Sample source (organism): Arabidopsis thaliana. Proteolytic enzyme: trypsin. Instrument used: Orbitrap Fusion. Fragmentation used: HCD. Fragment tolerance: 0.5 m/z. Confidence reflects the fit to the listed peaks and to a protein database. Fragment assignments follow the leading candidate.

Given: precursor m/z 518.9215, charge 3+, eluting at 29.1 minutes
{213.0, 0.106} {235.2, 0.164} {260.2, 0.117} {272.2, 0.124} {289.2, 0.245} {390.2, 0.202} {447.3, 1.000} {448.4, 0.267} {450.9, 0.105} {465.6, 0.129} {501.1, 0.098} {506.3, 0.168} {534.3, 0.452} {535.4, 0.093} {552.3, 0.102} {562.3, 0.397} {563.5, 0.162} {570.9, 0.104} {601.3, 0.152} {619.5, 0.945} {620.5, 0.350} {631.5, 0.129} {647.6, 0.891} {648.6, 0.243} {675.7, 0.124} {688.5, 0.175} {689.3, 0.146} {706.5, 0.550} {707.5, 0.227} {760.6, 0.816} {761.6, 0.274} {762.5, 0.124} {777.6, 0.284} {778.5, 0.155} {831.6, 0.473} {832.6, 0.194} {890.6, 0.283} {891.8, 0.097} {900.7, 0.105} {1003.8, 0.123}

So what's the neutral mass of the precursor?
The neutral mass is 1553.743 Da, from (m/z − 1.00728) × 3.

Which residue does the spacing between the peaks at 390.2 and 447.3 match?
The interval measures 57.1 and matches glycine (G), residue mass 57.0.

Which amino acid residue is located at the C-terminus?
Arginine, i.e. R.

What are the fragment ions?
y2 at 289.2, y3 at 390.2, y4 at 447.3, y5 at 562.3, y7 at 706.5, y8 at 777.6, y9 at 890.6, y10 at 1003.8, y11^2 at 570.9, b5 at 552.3, y2-NH3 at 272.2, y6-H2O at 601.3, b5-H2O at 534.3, y6 or y12^2 at 619.5, y4+i at 448.4, b5-H2O+i at 535.4, y5+i at 563.5, y7+i at 707.5, y9+i at 891.8

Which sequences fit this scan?
ETSPHILASGDGTNR
Estimated confidence: very high
Other candidates: -

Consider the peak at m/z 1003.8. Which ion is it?
What appears at m/z 1003.8 is y10, namely the last 10 residues (ILASGDGTNR), charge 1+.